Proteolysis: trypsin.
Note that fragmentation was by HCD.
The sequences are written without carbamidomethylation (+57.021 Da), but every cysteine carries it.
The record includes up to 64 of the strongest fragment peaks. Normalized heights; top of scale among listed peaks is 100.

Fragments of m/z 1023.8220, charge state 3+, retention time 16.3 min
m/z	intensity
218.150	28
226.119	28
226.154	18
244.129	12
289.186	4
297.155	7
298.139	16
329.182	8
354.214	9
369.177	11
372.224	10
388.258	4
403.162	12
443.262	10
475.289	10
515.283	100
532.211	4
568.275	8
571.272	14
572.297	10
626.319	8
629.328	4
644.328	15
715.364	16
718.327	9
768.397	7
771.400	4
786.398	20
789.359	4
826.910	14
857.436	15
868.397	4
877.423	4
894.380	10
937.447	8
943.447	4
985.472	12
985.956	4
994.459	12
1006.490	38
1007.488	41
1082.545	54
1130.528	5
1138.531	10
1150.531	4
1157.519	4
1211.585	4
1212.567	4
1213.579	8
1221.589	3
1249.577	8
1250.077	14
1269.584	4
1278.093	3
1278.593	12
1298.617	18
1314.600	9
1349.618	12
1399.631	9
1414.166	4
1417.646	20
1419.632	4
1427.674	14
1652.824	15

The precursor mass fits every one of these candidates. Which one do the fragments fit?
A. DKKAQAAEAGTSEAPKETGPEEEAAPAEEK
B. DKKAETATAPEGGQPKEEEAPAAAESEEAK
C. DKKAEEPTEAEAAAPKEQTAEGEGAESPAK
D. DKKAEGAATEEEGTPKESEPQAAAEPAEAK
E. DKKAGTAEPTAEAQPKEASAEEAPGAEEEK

Result: D, DKKAEGAATEEEGTPKESEPQAAAEPAEAK.

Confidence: almost certain, 99%
Fragment assignments: 218.150 (y2) | 226.119 (b2-H2O) | 226.154 (PK internal) | 244.129 (b2) | 297.155 (PQA internal) | 298.139 (AEP internal) | 329.182 (y3-H2O) | 354.214 (b3-H2O) | 369.177 (AAEP internal) | 372.224 (b3) | 443.262 (b4) | 515.283 (y5) | 568.275 (PQAAAE internal) | 571.272 (PKESE internal) | 572.297 (b5) | 626.319 (y6-H2O) | 629.328 (b6) | 644.328 (y6) | 715.364 (y7) | 768.397 (y8-H2O) | 771.400 (b8) | 786.398 (y8) | 826.910 (y16++) | 857.436 (y9) | 877.423 (y17++) | 985.956 (b19-NH3++) | 994.459 (b19++) | 1082.545 (y11) | 1130.528 (b11) | 1211.585 (y12) | 1212.567 (y24-NH3++) | 1213.579 (b24++) | 1249.577 (y25++) | 1250.077 (y25++ M+1) | 1269.584 (b25-NH3++) | 1278.093 (b25++) | 1298.617 (y13) | 1349.618 (y27++) | 1399.631 (b14-H2O) | 1417.646 (b14) | 1427.674 (y14) | 1652.824 (y16)